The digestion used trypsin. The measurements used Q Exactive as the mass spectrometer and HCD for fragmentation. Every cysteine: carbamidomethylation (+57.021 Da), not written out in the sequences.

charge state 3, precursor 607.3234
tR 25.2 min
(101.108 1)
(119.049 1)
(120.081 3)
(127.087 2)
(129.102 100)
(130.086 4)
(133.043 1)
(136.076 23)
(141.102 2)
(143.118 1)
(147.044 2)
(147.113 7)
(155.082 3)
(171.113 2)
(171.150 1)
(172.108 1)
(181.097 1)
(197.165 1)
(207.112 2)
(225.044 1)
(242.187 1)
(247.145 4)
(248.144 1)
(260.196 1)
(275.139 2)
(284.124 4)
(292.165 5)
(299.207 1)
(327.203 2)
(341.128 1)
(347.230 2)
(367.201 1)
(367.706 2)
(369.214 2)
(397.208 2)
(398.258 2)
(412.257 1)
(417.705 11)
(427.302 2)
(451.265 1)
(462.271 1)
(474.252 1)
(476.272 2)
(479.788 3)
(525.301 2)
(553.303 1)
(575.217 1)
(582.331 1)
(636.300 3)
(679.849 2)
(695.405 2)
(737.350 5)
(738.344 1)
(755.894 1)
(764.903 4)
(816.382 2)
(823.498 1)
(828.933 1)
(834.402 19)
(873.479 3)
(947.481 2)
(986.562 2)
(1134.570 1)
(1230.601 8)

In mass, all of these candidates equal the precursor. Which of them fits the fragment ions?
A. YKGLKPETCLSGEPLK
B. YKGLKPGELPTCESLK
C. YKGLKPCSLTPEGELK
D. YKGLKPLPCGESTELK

Chosen: B (YKGLKPGELPTCESLK).

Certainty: 0.99
Ion assignments: 147.11 -> y1, 260.20 -> y2, 347.23 -> y3, 476.27 -> y4, 636.30 -> y5, 737.35 -> y6, 834.40 -> y7, 417.71 -> y7^2, 947.48 -> y8, 474.25 -> y8^2, 1230.60 -> y11, 679.85 -> y12^2, 764.90 -> y14^2, 292.17 -> b2, 462.27 -> b4, 873.48 -> b8, 986.56 -> b9, 129.10 -> y1-H2O, 130.09 -> y1-NH3, 242.19 -> y2-H2O, 816.38 -> y7-H2O, 755.89 -> y14-H2O^2, 275.14 -> b2-NH3, 127.09 -> int(PG-CO), 143.12 -> int(GL-CO), 155.08 -> int(PG), 171.11 -> int(GL), 284.12 -> int(PGE), 299.21 -> int(KGL), 397.21 -> int(PGEL), 427.30 -> int(KGLK), 101.11 -> Imm-K, 133.04 -> Imm-C(cam), 136.08 -> Imm-Y